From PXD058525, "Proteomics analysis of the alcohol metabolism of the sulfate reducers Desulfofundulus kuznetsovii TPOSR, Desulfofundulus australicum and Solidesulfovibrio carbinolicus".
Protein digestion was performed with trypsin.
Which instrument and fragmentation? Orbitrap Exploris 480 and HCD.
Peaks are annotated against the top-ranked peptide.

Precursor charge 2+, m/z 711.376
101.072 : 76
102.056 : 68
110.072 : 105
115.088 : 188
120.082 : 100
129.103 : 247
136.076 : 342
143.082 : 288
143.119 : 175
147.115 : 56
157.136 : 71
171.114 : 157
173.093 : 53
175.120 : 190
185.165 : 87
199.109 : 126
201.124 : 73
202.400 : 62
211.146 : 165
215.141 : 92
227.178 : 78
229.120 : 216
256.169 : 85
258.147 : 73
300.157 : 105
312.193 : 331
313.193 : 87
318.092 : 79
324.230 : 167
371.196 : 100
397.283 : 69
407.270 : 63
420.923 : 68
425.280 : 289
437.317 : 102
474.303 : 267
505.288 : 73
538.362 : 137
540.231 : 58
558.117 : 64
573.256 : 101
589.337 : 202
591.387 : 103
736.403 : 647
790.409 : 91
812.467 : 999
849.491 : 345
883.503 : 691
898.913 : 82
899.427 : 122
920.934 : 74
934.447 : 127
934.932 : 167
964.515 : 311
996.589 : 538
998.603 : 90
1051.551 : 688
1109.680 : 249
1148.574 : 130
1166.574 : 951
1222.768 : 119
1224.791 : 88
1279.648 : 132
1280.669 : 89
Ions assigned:
- 175.120: y1
- 474.303: y4
- 589.337: y5
- 736.403: y6
- 849.491: y7
- 964.515: y8
- 1051.551: y9
- 1166.574: y10
- 1279.648: y11
- 143.082: b2
- 256.169: b3
- 371.196: b4
- 573.256: b6
- 1148.574: y10-H2O
- 115.088: a2
- 300.157: int AID
- 120.082: immonium F
First choice: AAIDSDIFDSLVR [good]
Mods: none
Intensity explained: 39%
Cleavages seen: 9 of 12
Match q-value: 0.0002
From protein: histidine kinase (C3Y92_14470, A0A4P6HME7)
Observed mass: 1420.737 Da
Order not fixed by the main ion series: S10-V12
Probably mixed in: TPLLLAPLAENLR, 2+, precursor 710.94. Ions: b2 199.109, b3 312.193, b4 425.280, b5 538.362, y7 812.467, y8 883.503, y9 996.589, y10 1109.680, y11 1222.768